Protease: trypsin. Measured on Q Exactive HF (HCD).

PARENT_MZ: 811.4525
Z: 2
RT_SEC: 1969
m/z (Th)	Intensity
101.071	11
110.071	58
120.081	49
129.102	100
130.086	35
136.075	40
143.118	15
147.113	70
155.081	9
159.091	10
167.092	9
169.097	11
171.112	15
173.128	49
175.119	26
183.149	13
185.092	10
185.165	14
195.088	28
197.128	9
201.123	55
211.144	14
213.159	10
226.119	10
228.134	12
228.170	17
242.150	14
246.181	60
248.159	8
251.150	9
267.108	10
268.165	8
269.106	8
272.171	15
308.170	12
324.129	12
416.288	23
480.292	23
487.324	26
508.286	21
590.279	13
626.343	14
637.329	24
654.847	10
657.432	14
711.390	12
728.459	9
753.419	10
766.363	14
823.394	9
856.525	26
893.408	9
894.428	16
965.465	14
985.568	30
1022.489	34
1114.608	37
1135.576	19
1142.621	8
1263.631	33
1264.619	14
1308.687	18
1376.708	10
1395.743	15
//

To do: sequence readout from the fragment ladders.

The precursor sits at m/z 811.4525 with charge 2+, so the neutral mass is 1620.890 Da.

The y ions, taken from the C-terminus, build up from water plus a proton (19.018):
y1 147.113: +128.095 = K
y2 246.181: +99.068 = V
y4 416.288: +170.107 = possibly A + V, or G + L/I
y5 487.324: +71.036 = A
y7 657.432: +170.108 = possibly A + V, or G + L/I
y8 728.459: +71.027 = A
y 856.525: +128.066 = possibly Q, or A + G
y 985.568: +129.043 = E
y 1114.608: +129.040 = E
y 1308.687: +194.079 = possibly G + H
From the last y ion to the whole peptide (MH+): 313.21 = unidentified residues

b ladder (N-terminus first), start = proton (1.007):
b2 201.123: +200.116 = possibly L/I + S, or T + V
b 508.286: +307.163 = unidentified residues
b 637.329: +129.043 = E
b 766.363: +129.034 = E
b 823.394: +57.031 = G
b 894.428: +71.034 = A
b 965.465: +71.037 = A
b 1022.489: +57.024 = G
b 1135.576: +113.087 = L/I
b 1263.631: +128.055 = possibly Q, or A + G
b 1376.708: +113.077 = L/I
Gap from the last b ion to MH+ - H2O: 227.18 = possibly K + V

Between the cleavages of b 201.123 and y 1308.687, by the precursor mass: 113.10 = L/I
Between the cleavages of b 1263.631 and y 416.288, by the precursor mass: 57.01 = G

Result: {200.116}L{194.079}EEGAAGLAGLVK, incomplete where a mass is shown. Each L may be isoleucine.

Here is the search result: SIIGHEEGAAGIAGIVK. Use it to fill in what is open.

The gap of 200.116 is SI, calculated 200.116.
The gap of 194.079 is GH, calculated 194.080.
Total: 1620.884 Da calculated, 1620.890 Da from the precursor.

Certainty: high
Peak annotations:
| m/z | ion |
|---|---|
| 147.113 | y1+ |
| 246.181 | y2+ |
| 416.288 | y4+ |
| 487.324 | y5+ |
| 657.432 | y7+ |
| 728.459 | y8+ |
| 856.525 | y10+ |
| 985.568 | y11+ |
| 1114.608 | y12+ |
| 626.343 | y13++ |
| 1308.687 | y14+ |
| 654.847 | y14++ |
| 711.390 | y15++ |
| 201.123 | b2+ |
| 508.286 | b5+ |
| 637.329 | b6+ |
| 766.363 | b7+ |
| 823.394 | b8+ |
| 894.428 | b9+ |
| 965.465 | b10+ |
| 1022.489 | b11+ |
| 1135.576 | b12+ |
| 1263.631 | b14+ |
| 1376.708 | b15+ |
| 129.102 | y1-H2O+ |
| 130.086 | y1-NH3+ |
| 228.170 | y2-H2O+ |
| 173.128 | a2+ |
| 480.292 | a5+ |
| 143.118 | internal IG-CO |
| 167.092 | internal GH-CO |
| 171.112 | internal IG |
| 185.165 | internal IV-CO |
| 195.088 | internal GH |
| 213.159 | internal IV |
| 242.150 | internal AGI |
| 267.108 | internal HE |
| 308.170 | internal IGH |
| 324.129 | internal GHE |
| 110.071 | immonium H |